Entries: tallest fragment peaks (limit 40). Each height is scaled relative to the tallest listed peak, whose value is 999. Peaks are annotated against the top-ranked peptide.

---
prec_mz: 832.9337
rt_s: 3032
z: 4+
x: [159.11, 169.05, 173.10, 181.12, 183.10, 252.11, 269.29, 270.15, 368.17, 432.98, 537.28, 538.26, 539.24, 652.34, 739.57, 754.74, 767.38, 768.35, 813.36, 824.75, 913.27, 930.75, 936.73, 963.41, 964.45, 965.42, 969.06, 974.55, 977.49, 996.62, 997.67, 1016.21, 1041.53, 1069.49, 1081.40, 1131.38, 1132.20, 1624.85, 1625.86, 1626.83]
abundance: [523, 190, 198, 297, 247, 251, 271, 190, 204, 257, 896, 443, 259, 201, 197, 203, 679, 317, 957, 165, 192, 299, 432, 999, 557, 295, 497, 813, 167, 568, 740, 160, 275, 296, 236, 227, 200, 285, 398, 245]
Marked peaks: no ion series assigned
Sequence: no confident match
Neutral mass: 3327.706 Da

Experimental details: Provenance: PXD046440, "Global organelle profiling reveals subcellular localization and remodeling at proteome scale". The study's record names Homo sapiens and Human coronavirus OC43. Protein digestion was performed with trypsin. Spectra were acquired by HCD fragmentation; the instrument was Orbitrap Fusion Lumos. Fragment m/z values are accurate only to about 0.5.